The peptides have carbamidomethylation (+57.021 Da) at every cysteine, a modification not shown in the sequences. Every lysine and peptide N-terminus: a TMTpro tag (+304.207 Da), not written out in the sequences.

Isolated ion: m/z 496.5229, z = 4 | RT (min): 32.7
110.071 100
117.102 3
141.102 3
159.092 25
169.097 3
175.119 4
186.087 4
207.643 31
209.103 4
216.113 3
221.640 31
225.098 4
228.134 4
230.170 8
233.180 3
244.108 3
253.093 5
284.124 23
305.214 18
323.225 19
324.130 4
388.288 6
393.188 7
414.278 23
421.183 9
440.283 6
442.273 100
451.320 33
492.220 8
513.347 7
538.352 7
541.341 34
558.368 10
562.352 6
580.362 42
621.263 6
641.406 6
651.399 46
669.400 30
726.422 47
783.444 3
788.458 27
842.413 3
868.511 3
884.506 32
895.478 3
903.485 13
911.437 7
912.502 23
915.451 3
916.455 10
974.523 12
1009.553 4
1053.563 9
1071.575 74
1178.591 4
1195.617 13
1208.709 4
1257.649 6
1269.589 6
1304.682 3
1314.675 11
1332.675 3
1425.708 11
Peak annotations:
y1 451.320
y2 580.362
y3 651.399
y4 788.458
y5 903.485
y6 974.523
y7 1071.575
y8 1257.649
y9 1314.675
b1 442.273
b1 2+ 221.640
b2 541.341
b3 669.400
b4 726.422
b5 912.502
b6 1009.553
b8 1195.617
b9 1332.675
y2-H2O 562.352
y7-H2O 1053.563
y10-NH3 1425.708
b5-NH3 895.478
b8-NH3 1178.591
a1 414.278
a2 513.347
a3 641.406
a5 884.506
a9 1304.682
internal PA-CO 141.102
internal PA 169.097
internal QG 186.087
internal HA 209.103
internal GW-CO 216.113
internal DH-CO 225.098
internal VQ 228.134
internal GW 244.108
internal DH 253.093
internal PAD 284.124
internal ADH 324.130
internal PADH 421.183
internal PADHA 492.220
internal PADHAE 621.263
imm. H 110.071
imm. W 159.092
tag ion 305.214
Putative IDs:
1. HVQGWPADHAEK: confident, 99%
Elemental formula: C77[13C]14H137N21[15N]4O24; Theoretical neutral mass: 1982.0619 Da; Matched intensity: 86%; Bond coverage: 11 of 11; Organism: Rattus norvegicus; Precursor neutral mass: 1982.062 Da; Residues whose order the peaks leave open: none

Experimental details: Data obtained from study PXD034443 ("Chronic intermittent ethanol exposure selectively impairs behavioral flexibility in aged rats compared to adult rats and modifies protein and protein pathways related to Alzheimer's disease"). The sample was sourced from Rattus norvegicus. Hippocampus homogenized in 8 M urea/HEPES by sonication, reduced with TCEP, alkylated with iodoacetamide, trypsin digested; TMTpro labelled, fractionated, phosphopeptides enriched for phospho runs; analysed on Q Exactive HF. The sample: material: hippocampus; time: young adult (8 weeks old at start); tmt mix: ethanol gavage and water gavage rats; fraction: 24. Cleaved with trypsin. The spectra were recorded on Q Exactive HF.